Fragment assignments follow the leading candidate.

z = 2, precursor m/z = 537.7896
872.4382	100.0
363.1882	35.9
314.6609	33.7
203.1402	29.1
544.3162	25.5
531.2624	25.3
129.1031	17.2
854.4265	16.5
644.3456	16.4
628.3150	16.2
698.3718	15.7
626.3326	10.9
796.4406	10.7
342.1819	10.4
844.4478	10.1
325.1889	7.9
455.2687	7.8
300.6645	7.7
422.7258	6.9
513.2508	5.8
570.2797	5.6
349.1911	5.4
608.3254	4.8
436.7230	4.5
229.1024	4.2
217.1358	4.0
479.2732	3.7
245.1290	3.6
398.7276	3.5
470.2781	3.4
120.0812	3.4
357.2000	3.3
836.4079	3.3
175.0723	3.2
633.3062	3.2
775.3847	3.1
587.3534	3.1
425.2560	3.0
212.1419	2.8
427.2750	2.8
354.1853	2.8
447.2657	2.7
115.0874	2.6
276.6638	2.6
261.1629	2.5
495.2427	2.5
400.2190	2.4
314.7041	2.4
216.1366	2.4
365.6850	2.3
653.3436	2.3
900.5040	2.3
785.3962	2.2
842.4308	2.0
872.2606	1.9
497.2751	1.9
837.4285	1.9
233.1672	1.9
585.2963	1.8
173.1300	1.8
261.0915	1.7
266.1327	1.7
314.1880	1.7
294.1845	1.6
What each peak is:
120.0812 imm(F)
175.0723 b2+
203.1402 y2+
216.1366 internal SK
217.1358 internal PF-CO
229.1024 internal PM
233.1672 internal FI-CO
245.1290 internal PF
261.1629 internal FI
266.1327 b5++
314.6609 b6++
342.1819 internal PPF
354.1853 b7-H2O++
357.2000 internal KPM
363.1882 b7++
400.2190 b4+
436.7230 b8++
447.2657 y4+
455.2687 internal PPFI
513.2508 b5-H2O+
531.2624 b5+
544.3162 y5+
570.2797 internal PMPPF
628.3150 b6+
844.4478 a8+
854.4265 b8-H2O+
872.4382 b8+
900.5040 y8+
Interpretation: SSKPMPPFIA
Probability: 0.99
PTMs: none
Precursor mass error: +6.2 ppm
Neutral mass: 1073.565 Da
Peptide ends: one end was not made by the enzyme
Order not shown by the fragments: K3-P4, I9-A10

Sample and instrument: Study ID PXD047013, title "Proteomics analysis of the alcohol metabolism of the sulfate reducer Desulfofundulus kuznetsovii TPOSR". Sample: Desulfofundulus sp. TPOSR. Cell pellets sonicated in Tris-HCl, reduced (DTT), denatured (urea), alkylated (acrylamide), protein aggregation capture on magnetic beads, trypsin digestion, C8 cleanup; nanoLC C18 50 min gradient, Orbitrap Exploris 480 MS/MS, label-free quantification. Sample details: strain: TPOSR (DSM 110707); genome: GCF_011393055.1; material: cells; treatment: methanol (20 mM) as electron donor; time: mid-exponential phase. The proteins were cleaved with trypsin. The peptide ions were fragmented by HCD; the mass spectrometer was Orbitrap Exploris 480.